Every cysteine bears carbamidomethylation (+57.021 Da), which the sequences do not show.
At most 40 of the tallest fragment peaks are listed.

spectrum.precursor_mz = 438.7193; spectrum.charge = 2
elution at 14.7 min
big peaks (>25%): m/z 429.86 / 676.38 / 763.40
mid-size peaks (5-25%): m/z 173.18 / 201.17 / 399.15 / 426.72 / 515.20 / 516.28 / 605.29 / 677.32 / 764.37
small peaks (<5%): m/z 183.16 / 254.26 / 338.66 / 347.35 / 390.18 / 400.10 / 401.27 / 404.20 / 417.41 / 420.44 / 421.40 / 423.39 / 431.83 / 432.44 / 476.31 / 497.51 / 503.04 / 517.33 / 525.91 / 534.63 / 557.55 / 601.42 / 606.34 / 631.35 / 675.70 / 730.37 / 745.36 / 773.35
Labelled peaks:
173.18	a2
183.16	b2-H2O
201.17	b2
254.26	b3-H2O
338.66	y6++
347.35	y3
401.27	b4
429.86	precursor-H2O++
476.31	y4
601.42	b6
605.29	y5
606.34	y5 isotope
676.38	y6
677.32	y6 isotope
730.37	b7
745.36	y7-H2O
763.40	y7
764.37	y7 isotope
Candidate: ISAEEAEK
Certainty: 0.99
Elemental formula: C36H61N9O16; Monoisotopic mass: 875.4236 Da; Error: +0.5 ppm; Matched intensity: 81%; Bond coverage: 7 of 7; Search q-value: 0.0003; Residues whose order the peaks leave open: none

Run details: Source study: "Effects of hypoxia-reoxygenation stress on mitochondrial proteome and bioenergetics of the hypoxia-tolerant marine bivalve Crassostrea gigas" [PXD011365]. Sample organism: Magallana gigas. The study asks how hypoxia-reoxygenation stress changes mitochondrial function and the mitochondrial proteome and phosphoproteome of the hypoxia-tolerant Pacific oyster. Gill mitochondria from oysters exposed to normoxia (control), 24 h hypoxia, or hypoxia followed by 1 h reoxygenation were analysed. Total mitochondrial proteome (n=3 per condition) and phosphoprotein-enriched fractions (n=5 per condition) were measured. Sample details: material: gill mitochondria; extract: phosphoprotein-enriched mitochondrial proteins. Proteins were proteolysed with trypsin. Method used for fragmentation: CID. Fragment tolerance: 0.5 m/z.